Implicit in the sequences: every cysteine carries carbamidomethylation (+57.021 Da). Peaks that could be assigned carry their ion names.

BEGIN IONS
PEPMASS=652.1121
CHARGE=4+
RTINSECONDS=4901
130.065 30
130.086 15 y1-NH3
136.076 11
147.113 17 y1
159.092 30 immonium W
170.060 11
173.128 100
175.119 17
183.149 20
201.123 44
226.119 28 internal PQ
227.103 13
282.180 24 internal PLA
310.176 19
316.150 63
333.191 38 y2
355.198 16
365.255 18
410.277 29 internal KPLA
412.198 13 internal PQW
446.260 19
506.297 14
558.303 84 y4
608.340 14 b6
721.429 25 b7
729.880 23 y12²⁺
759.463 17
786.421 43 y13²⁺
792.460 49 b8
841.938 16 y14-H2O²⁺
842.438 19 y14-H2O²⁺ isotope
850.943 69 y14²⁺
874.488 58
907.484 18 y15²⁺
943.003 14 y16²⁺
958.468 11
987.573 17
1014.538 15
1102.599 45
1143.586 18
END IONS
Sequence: (pyro)-QGTLKPLAIELTRPTMEGKPQWK
Probability: 90%
Precursor error: +3.6 ppm | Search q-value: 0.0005 | Measured neutral mass: 2604.419 Da

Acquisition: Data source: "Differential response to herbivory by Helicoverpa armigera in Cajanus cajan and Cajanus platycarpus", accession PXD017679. In terms of species, the sample is from Cajanus cajan. Digestion enzyme: trypsin. The spectra were recorded on Q Exactive HF.